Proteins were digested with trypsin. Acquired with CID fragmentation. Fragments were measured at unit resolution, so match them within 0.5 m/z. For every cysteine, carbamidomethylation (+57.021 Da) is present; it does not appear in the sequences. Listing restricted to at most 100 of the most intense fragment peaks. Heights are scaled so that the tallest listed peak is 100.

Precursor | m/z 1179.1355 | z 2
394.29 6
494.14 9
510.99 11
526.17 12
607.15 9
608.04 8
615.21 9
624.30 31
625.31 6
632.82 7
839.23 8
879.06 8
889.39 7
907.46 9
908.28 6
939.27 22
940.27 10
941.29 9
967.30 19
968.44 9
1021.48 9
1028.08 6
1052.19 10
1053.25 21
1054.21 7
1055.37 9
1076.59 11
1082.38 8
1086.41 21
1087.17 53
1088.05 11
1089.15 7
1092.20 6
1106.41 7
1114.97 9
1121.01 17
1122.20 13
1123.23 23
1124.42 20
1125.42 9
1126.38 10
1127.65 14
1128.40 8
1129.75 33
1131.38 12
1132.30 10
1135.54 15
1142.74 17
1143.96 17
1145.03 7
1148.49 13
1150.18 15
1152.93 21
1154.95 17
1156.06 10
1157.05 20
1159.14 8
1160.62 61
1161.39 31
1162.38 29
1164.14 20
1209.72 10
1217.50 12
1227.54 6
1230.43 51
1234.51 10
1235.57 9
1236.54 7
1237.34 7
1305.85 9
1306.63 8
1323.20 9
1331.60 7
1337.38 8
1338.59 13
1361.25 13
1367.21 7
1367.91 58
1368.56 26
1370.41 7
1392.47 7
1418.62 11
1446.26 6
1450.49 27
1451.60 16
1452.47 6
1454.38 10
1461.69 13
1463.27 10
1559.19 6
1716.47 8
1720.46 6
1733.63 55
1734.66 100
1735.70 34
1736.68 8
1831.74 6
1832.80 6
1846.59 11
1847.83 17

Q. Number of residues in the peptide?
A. Length: 22 residues.

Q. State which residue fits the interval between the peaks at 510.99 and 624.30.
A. The observed gap, 113.31, agrees with the residue mass of leucine or isoleucine (L/I), 113.08.

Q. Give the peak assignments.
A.
* 526.17 = y4+
* 939.27 = y8+
* 1052.19 = y9+ +L
* 1123.23 = y10+ +A
* 1337.38 = y12+ +TL
* 1450.49 = y13+ +L
* 1733.63 = y16+ +PSV
* 1846.59 = y17+ +I
* 1086.41 = y20++ +PDI
* 510.99 = b5+
* 624.30 = b6+ +I
* 907.46 = b9+ +PSV
* 1234.51 = b12+ +LTL
* 1418.62 = b14+ +AL
* 1831.74 = b18+
* 1106.41 = y10-NH3+
* 494.14 = b5-NH3+
* 607.15 = b6-NH3+
* 889.39 = b9-H2O+
* 1217.50 = b12-NH3+
* 879.06 = a9+
* 625.31 = b6+ M+1
* 908.28 = b9+ M+1
* 940.27 = y8+ M+1
* 1124.42 = y10+ M+1
* 1235.57 = b12+ M+1
* 1451.60 = y13+ M+1
* 1832.80 = b18+ M+1

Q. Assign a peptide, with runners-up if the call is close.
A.
* ANPDIIPSVLTLALNDAITYDK - confident, 99%

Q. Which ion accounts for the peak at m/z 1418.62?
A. Ion b14+ is the peak at m/z 1418.62: the first 14 residues (ANPDIIPSVLTLAL), charge 1+.

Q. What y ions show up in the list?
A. y4, y8, y9, y10, y12, y13, y16, y17 and y20.